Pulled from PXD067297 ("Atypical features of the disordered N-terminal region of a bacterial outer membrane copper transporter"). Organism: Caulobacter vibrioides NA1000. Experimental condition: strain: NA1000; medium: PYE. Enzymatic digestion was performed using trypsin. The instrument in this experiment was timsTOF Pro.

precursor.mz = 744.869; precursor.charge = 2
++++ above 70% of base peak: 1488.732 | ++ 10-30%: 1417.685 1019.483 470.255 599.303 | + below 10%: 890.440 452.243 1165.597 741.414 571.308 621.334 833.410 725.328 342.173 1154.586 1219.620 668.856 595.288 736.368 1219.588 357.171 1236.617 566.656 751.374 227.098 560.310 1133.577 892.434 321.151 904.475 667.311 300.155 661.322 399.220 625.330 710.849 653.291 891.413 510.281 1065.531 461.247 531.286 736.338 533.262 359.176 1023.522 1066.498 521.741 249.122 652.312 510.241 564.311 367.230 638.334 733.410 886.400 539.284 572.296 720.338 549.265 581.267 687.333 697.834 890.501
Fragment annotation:
mz,ion
564.311,y4
621.334,y5 +G
736.368,y6 +D
833.410,y7 +P
890.440,y8 +G
1019.483,y9 +E
510.241,y9++
1219.588,y11 +SI
1417.685,y13 +PT
357.171,b4
470.255,b5 +I
599.303,b6 +E
652.312,y12-NH3++
452.243,b5-H2O
571.308,a6
1488.732,precursor
300.155,int. IEG
399.220,int. PTSI
Candidate peptides:
* APTSIEGPDGLRFE (0.99)
Modifications: none; Elemental formula: C65H101N17O23; Calculated mass: 1487.7256 Da; Backbone bonds with an ion: 9 of 13; Protein match: Uncharacterized protein (CCNA_00499, A0A0H3C4U1); Residues: 103-116; Order not shown by the fragments: P2-T3, L11-E14